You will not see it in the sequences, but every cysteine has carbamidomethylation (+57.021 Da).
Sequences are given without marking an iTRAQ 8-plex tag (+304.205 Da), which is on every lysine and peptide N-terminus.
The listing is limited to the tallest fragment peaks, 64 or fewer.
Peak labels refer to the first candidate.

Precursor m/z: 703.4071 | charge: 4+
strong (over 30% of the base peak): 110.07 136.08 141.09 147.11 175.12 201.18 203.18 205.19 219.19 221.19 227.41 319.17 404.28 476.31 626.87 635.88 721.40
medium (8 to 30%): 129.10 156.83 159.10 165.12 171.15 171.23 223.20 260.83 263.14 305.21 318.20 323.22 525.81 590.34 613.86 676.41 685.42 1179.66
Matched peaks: 136.08 imm. Y, 175.12 y1+, 263.14 internal VY, 319.17 y3+, 404.28 b1+, 476.31 b3++, 525.81 y7++, 590.34 y8++, 626.87 b6-H2O++, 635.88 b6++, 676.41 b7-H2O++, 685.42 b7++, 721.40 y10++, 1179.66 y8+
First choice: VKDFATVYVEAIKDSGR, probability 99%
Modified residues: only the fixed ones
Elemental formula: C106[13C]21H208N31[15N]3O36
Precursor mass error: -4.0 ppm
Matched intensity: 46%
Bond coverage: 8 of 16
Residues whose order the peaks leave open: K2-D3, F4-T6, Y8-V9, A11-D14, S15-G16

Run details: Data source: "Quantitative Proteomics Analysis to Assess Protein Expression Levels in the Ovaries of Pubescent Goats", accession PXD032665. The biological source of the sample is Capra hircus. Peptides were generated by digestion with trypsin. The instrument used was Q Exactive HF.